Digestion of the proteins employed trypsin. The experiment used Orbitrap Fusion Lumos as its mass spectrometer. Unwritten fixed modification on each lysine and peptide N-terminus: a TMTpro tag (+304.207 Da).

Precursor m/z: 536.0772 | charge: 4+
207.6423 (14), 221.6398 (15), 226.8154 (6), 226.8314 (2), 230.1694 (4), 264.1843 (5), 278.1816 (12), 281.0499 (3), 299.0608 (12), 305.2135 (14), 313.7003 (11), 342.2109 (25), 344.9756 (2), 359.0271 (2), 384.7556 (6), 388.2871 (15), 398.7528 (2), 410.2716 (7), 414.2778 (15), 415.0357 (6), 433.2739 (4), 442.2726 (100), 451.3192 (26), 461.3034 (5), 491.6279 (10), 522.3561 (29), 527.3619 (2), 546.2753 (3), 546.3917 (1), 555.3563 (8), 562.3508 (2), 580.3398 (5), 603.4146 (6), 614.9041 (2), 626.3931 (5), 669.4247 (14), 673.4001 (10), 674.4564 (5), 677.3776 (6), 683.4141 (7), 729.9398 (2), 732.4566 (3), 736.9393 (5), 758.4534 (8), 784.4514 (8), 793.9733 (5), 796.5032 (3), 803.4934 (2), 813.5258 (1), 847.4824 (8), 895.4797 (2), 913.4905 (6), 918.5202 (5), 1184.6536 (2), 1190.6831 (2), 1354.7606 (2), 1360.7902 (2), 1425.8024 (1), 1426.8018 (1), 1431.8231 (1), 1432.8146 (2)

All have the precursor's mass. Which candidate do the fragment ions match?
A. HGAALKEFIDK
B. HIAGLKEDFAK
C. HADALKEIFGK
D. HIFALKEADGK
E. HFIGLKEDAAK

B.

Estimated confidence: high
Peak labels:
451.32	y1 +K
522.36	y2 +A
669.42	y3 +F
784.45	y4 +D
913.49	y5 +E
673.40	y6 2+ +K
729.94	y7 2+ +L
758.45	y8 2+ +G
793.97	y9 2+ +A
442.27	b1 +H
221.64	b1 2+
555.36	b2 +I
278.18	b2 2+
626.39	b3 +A
313.70	b3 2+
683.41	b4 +G
342.21	b4 2+
796.50	b5 +L
398.75	b5 2+
614.90	b6 2+ +K
410.27	b6 3+
736.94	b8 2+ +ED
491.63	b8 3+
895.48	y5-H2O
414.28	a1
527.36	a2
546.39	internal-LK
562.35	internal-KE
603.41	internal-GLK
677.38	internal-KED
732.46	internal-GLKE
305.21	cleaved tag